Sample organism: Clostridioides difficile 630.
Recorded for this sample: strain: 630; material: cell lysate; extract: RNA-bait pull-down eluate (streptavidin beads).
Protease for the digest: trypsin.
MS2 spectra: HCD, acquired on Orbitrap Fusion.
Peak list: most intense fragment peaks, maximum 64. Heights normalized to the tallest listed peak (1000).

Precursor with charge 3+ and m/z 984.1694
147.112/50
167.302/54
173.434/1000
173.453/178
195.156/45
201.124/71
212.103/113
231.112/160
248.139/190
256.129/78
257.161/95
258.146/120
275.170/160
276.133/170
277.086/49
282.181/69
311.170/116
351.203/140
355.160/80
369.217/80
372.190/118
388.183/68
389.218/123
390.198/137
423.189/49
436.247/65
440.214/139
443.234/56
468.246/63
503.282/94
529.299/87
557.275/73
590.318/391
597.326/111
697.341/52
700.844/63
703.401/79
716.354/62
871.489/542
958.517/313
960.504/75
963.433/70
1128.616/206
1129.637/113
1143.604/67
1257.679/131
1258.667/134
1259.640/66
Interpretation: QFLGQM(ox)EKPNVEYIEGLSPAISIDQK, probability 90%
Molecular formula: C131H208N32O43S
Monoisotopic mass: 2949.4794 Da
Precursor error: +2.4 ppm
Matched intensity: 58%
Bond coverage: 12 of 25
Ion assignments: 147.112 (y1); 201.124 (internal-LS); 212.103 (internal-PN); 248.139 (a2); 256.129 (internal-SPA); 257.161 (y2-H2O); 258.146 (y2-NH3); 275.170 (y2); 276.133 (b2); 277.086 (internal-M(ox)E); 282.181 (internal-PAI); 311.170 (internal-PNV); 372.190 (b3-NH3); 389.218 (b3); 390.198 (y3); 436.247 (y8^2+); 440.214 (internal-PNVE); 503.282 (y4); 557.275 (b5-NH3); 590.318 (y5); 597.326 (internal-PAISID); 703.401 (y6); 871.489 (y8); 958.517 (y9); 1128.616 (y11); 1257.679 (y12)